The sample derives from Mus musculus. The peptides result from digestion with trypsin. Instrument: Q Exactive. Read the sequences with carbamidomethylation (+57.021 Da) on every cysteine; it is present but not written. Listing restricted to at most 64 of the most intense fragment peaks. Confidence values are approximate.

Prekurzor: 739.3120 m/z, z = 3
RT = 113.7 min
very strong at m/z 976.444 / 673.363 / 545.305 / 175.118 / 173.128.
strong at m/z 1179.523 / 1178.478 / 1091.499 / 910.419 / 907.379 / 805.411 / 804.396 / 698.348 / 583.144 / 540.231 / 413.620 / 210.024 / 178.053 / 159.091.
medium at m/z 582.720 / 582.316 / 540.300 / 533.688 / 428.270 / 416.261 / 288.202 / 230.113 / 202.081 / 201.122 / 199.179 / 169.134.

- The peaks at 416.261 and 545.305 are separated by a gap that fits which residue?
  The spacing of 129.044 matches glutamate (E), whose residue mass is 129.043.

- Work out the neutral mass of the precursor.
  A neutral mass of 2214.914 Da follows from (m/z − 1.00728) × 3.

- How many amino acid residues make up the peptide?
  Length: 19 residues.

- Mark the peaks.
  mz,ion
175.12,y1
288.20,y2
416.26,y3
545.31,y4
673.36,y5
804.40,y6
976.44,y8
907.38,b8
202.08,a2

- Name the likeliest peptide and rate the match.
  DNKDTFGEMSDGDMQEQLR (99%)

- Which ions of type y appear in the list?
  y1, y2, y3, y4, y5, y6 and y8.

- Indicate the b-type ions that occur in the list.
  b8.

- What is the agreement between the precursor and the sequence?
  The calculated m/z equals 739.3125; accordingly, the error equals -0.7 ppm.